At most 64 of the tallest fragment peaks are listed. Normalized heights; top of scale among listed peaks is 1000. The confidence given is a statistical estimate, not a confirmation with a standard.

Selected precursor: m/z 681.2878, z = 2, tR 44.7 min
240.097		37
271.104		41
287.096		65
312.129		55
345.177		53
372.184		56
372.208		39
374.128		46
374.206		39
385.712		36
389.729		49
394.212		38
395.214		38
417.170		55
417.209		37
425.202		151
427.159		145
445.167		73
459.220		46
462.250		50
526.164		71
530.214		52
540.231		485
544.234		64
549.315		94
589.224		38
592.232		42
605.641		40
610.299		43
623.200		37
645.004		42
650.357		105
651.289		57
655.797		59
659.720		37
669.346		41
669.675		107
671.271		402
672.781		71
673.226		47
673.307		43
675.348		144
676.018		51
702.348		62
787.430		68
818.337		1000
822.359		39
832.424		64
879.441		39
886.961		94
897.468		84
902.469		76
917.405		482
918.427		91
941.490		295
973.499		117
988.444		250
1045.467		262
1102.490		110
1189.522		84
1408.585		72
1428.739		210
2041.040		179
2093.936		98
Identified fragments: 425.202 -> y3 | 540.231 -> y4 | 671.271 -> y5 | 818.337 -> y6 | 917.405 -> y7 | 988.444 -> y8 | 1045.467 -> y9 | 1102.490 -> y10 | 1189.522 -> y11 | 374.128 -> b5 | 445.167 -> b6 | 544.234 -> b7 | 427.159 -> b6-H2O | 417.170 -> a6 | 672.781 -> precursor-NH3++
Best candidate: GDSGGAVFMDYDK - 99%
Molecular formula: C58H84N14O22S
Monoisotopic mass: 1360.5605 Da
Bond coverage: 9 of 12
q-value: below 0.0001
Residues the ladder does not order: G1-D2, Y11-K13

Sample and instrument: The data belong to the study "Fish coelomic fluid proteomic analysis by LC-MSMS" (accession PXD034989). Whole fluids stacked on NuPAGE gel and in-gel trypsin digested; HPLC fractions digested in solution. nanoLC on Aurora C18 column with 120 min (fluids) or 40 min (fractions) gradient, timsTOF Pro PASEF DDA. Digest: trypsin. Analysis was carried out on timsTOF Pro.